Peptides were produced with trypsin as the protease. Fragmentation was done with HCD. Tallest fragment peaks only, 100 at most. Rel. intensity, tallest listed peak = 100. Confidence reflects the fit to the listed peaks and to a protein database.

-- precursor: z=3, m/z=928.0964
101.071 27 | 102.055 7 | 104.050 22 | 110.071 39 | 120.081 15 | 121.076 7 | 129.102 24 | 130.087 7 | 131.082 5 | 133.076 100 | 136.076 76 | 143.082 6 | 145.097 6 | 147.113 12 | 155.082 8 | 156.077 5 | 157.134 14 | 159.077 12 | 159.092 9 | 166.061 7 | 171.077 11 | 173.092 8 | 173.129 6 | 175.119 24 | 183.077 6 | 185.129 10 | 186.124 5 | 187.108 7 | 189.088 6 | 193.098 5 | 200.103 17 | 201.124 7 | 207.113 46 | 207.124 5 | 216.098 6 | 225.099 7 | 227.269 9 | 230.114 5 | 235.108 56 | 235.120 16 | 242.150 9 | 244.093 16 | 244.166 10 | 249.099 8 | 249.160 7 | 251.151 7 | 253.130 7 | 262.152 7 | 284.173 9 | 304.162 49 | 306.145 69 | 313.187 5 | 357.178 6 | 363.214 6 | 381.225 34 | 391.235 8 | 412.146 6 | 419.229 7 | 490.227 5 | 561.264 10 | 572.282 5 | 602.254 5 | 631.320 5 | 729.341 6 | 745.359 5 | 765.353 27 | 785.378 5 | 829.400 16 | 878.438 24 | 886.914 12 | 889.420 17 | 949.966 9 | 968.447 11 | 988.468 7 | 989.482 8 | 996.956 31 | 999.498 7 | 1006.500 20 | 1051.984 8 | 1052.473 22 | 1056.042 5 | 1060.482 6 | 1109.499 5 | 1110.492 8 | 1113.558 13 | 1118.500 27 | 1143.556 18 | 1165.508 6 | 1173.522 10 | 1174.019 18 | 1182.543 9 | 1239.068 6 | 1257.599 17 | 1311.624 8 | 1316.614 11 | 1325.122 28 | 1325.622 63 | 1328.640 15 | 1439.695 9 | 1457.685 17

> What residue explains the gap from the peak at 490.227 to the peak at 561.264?
Between the peaks lies a gap of 71.037, matching alanine (A), for which the residue mass is 71.037.

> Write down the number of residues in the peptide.
It contains 25 residues.

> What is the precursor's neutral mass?
First m/z − 1.00728, then × 3: 2781.267 Da.

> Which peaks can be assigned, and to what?
mz,ion
175.119,y1+ +R
304.162,y2+ +E
490.227,y4+ +AD
561.264,y5+ +A
765.353,y7+ +GF
878.438,y8+ +L
1006.500,y9+ +Q
1143.556,y10+ +H
572.282,y10++
1257.599,y11+ +N
1328.640,y12+ +A
1457.685,y13+ +E
729.341,y13++
829.400,y15++ +TV
886.914,y16++ +D
968.447,y17++ +Y
996.956,y18++ +G
1118.500,y20++ +DQ
1239.068,y22++ +LQ
235.108,b2+ +AY
306.145,b3+ +A
419.229,b4+ +L
1182.543,b22++
1051.984,y19-H2O++
1052.473,y19-NH3++
1109.499,y20-H2O++
207.113,a2+
391.235,a4+
143.082,internal-AA
157.134,internal-AL-CO
173.129,internal-TV-CO
185.129,internal-AL
201.124,internal-TV
216.098,internal-QD-CO
242.150,internal-LQ
244.093,internal-QD
313.187,internal-ALQ
357.178,internal-LQD
101.071,imm. Q
102.055,imm. E
110.071,imm. H
120.081,imm. F
136.076,imm. Y

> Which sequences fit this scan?
AYALQDQGYDTVEANHQLGFAADER
Probability: 0.99
Alternatives: none found

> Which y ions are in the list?
y1, y2, y4, y5, y7, y8, y9, y10, y11, y12, y13, y15, y16, y17, y18, y20 and y22.

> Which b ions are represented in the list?
b2, b3, b4 and b22.